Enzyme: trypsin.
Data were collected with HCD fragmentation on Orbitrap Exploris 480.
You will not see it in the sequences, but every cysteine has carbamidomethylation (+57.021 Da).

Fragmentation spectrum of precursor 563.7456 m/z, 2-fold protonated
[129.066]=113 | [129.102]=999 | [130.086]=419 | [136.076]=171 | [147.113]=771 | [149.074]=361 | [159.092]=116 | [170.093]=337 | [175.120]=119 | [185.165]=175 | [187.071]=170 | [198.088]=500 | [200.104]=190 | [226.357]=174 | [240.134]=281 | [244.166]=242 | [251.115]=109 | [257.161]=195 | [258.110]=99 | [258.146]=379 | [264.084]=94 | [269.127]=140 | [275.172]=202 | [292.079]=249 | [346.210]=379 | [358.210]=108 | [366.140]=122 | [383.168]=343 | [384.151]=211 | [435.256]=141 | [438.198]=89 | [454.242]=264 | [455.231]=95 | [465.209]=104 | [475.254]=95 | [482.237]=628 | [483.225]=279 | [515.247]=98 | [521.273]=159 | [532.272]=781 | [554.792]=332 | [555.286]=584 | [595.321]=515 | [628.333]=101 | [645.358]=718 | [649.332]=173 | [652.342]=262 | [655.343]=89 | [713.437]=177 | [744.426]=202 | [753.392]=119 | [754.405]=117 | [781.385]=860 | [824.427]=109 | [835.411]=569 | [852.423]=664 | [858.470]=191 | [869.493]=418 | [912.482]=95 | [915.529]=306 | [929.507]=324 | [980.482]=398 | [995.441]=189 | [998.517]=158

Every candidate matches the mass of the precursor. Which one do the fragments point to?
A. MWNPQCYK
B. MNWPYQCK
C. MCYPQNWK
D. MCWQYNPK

Answer: D
Matching the b and y ions to the spectrum gives 2 for A, 2 for B, 4 for C and 8 for D.

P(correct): 0.99
Explained peaks:
129.102: y1-H2O
130.086: y1-NH3
136.076: Y immonium
147.113: y1
159.092: W immonium
244.166: y2
264.084: a2
292.079: b2
358.210: y3
521.273: y4
649.332: y5
835.411: y6
995.441: y7